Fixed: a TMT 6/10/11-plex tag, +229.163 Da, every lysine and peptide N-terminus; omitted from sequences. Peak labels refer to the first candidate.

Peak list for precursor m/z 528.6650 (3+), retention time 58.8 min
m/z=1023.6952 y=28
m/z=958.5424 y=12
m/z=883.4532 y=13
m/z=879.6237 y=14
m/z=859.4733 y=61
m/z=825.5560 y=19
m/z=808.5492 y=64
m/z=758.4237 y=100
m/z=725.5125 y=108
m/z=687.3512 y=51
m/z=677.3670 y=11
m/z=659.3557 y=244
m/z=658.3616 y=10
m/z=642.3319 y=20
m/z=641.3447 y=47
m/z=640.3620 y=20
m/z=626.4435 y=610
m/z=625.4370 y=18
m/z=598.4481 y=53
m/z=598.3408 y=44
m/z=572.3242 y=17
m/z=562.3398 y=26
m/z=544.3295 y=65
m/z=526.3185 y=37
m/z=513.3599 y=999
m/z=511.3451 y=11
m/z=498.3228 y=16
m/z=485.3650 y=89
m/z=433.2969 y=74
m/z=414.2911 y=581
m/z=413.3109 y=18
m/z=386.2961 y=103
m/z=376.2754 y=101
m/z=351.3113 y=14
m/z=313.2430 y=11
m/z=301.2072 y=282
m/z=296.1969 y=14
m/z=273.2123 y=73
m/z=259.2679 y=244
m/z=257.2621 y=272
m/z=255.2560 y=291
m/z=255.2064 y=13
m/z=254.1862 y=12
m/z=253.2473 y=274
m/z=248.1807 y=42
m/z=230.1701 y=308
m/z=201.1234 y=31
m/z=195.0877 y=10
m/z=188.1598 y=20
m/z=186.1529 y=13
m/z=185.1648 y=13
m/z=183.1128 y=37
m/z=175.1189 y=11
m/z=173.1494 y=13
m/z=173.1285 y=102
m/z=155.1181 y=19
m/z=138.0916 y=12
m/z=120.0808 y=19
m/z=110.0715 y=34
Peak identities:
| m/z | ion |
|---|---|
| 376.2754 | y1+ +K |
| 433.2969 | y2+ +G |
| 562.3398 | y3+ +E |
| 659.3557 | y4+ +N(-17.03) |
| 758.4237 | y5+ +V |
| 859.4733 | y6+ +T |
| 958.5424 | y7+ +V |
| 301.2072 | b1+ +A |
| 414.2911 | b2+ +I |
| 513.3599 | b3+ +V |
| 626.4435 | b4+ +I |
| 725.5125 | b5+ +V |
| 544.3295 | y3-H2O+ |
| 641.3447 | y4-H2O+ |
| 642.3319 | y4-NH3+ |
| 808.5492 | b6-H2O+ |
| 273.2123 | a1+ |
| 386.2961 | a2+ |
| 485.3650 | a3+ |
| 598.4481 | a4+ |
| 173.1285 | internal-VT-CO |
| 183.1128 | internal-VT-H2O |
| 201.1234 | internal-VT |
| 230.1701 | whole tag |
Putative peptide: AIVIVTVN(-17.03)EGK
Estimated probability: 0.75
Could also be: something unlisted, probability 0.25
Precursor neutral mass: 1582.973 Da

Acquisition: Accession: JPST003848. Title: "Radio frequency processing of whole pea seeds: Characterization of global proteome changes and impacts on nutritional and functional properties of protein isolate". The sample was taken from Lathyrus oleraceus subsp. oleraceus. The sample: material: seed protein isolate. The digestion used trypsin. Mass spectrometer: Q Exactive.